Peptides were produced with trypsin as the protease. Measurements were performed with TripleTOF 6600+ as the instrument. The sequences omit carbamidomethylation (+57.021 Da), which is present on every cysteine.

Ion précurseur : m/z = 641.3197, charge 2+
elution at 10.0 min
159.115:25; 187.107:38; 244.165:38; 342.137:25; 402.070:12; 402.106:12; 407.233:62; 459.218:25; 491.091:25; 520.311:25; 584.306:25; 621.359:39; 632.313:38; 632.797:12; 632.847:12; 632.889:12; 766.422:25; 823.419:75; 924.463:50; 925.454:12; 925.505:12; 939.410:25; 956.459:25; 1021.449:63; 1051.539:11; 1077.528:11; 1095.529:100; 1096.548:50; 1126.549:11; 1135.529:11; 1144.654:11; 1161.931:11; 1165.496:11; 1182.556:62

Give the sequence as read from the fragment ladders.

A precursor at m/z 641.3197 with charge 2+ means a neutral mass of 1280.625 Da.

y-ion ladder, read starting at the C-terminus, from H2O plus a proton (19.018):
y2 244.165: +225.147 = possibly K + P (order not shown)
y3 407.233: +163.068 = Y
y4 520.311: +113.078 = L/I
y5 621.359: +101.048 = T
y7 823.419: +202.060 = possibly A + M, or D + S (order not shown)
y8 924.463: +101.044 = T
y10 1095.529: +171.066 = possibly G + N (order not shown)
y11 1182.556: +87.027 = S
Subtract the last y ion from the whole peptide (MH+): 99.08 = V

In the b series, reading runs from the N-terminus and begins at a proton (1.007):
b2 187.107: +186.100 = possibly S + V (order not shown)
b? 459.218: +272.111 = residues not identified by this step
b? 1135.529: +676.311 = residues not identified by this step
From the last b ion up to MH+ less water: 128.09 = K

Given the precursor mass, the b ion at 1135.529 and the y ion at 244.165 break bonds that are 97.05 apart: P

Sequence with mass gaps: VS[171.066 Da]T[202.060 Da]TLYPK. Each L may be isoleucine.

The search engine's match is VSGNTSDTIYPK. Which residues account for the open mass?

GN accounts for the 171.066 gap (calc. 171.064).
SD accounts for the 202.060 gap (calc. 202.059).
Whole peptide: calculated 1280.625 Da, measured 1280.625.

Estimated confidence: 99%
Ion assignments:
y2 244.165
y3 407.233
y4 520.311
y5 621.359
y7 823.419
y8 924.463
y10 1095.529
y11 1182.556
b2 187.107
b5 459.218
b11 1135.529
y10-18 1077.528
b10-17 1021.449
a2 159.115
precursor-18^2 632.313
precursor-17^2 632.797